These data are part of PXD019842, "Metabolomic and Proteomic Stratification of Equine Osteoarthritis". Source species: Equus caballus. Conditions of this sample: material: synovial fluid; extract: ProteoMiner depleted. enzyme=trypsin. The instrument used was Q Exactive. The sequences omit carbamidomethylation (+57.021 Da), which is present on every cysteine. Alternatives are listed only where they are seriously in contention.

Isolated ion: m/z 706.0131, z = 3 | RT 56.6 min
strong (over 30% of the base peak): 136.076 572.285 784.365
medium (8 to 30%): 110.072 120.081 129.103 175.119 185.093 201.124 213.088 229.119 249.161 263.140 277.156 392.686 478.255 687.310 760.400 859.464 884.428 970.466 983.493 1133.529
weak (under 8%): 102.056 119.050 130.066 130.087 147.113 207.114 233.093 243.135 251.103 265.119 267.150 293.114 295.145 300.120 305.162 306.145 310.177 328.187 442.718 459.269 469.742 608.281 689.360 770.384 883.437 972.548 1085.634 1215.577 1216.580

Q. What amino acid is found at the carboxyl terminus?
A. R, arginine.

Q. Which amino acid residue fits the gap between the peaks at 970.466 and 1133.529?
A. Observed 163.063, residue mass 163.063, matched to tyrosine (Y).

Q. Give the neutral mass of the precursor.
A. From (m/z − 1.00728) × 3 we get 2115.017 Da.

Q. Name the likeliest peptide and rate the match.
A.
1. LYLEHNNVYSVPDSYFR | firm, 99%

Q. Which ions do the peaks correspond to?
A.
m/z 136.076: imm Y
m/z 784.365: y6
m/z 572.285: y4
m/z 120.081: imm F
m/z 249.161: a2
m/z 175.119: y1
m/z 687.310: y5
m/z 970.466: y8
m/z 884.428: b7
m/z 983.493: b8
m/z 110.072: imm H
m/z 213.088: int PD
m/z 1133.529: y9
m/z 277.156: b2
m/z 263.140: int VY
m/z 392.686: y6^2
m/z 185.093: int PD-CO
m/z 305.162: y2-NH3
m/z 300.120: int PDS
m/z 1216.580: b10-H2O+i
m/z 1215.577: b10-H2O
m/z 243.135: int LE
m/z 770.384: b6
m/z 883.437: y7
m/z 442.718: b7^2
m/z 102.056: imm E
m/z 233.093: int YS-H2O
m/z 251.103: int YS

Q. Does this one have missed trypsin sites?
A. No.

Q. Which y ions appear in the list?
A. y1, y4, y5, y6, y7, y8 and y9.

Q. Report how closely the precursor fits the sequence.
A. +5.3 ppm, based on a calculated m/z of 706.0093.

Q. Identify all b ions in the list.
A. b2, b6, b7 and b8.